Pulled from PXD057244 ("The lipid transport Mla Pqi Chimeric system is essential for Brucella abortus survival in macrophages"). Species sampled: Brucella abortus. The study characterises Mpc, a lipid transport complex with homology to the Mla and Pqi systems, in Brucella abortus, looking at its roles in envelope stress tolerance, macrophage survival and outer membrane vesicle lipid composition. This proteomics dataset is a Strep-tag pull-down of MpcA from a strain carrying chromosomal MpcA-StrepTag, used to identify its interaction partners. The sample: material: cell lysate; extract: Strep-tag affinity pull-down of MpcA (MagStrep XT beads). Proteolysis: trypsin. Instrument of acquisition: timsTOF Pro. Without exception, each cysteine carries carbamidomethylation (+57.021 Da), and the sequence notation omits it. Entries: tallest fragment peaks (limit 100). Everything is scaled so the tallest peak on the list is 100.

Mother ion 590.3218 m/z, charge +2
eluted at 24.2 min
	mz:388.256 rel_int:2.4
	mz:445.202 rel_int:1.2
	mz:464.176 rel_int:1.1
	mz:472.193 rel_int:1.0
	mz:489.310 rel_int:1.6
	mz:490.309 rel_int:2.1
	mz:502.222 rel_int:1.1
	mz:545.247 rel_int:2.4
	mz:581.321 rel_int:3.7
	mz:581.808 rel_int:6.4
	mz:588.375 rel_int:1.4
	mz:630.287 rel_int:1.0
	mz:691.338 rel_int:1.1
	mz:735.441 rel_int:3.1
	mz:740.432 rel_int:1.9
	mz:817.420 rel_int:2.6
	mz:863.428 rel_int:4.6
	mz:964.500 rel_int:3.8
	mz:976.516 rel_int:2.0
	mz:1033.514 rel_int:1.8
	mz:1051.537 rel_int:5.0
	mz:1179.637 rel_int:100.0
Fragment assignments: 388.26 y4+ | 445.20 b4+ | 464.18 int. SNDF | 489.31 y5+ | 581.32 prec-H2O++ | 581.81 prec-NH3++ | 588.38 y6+ | 691.34 b6+ | 735.44 y7+ | 863.43 b8+ | 964.50 y9+ | 976.52 b9+ | 1033.51 b10+ | 1051.54 y10+ | 1179.64 prec+
Candidate: KSNDFVTALGK
Conf.: confident, 99%
Modifications: none
Chemical formula: C52H86N14O17
Intensity explained: 92%
Bonds covered: 9 of 10
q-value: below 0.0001
Source protein: Hbd, 3-hydroxybutyryl-CoA dehydrogenase (hbd, Q57AT5)
Location: 166-176
Protein's organism: Brucella abortus
Neutral mass: 1178.629 Da
Residues whose order the peaks leave open: N3-D4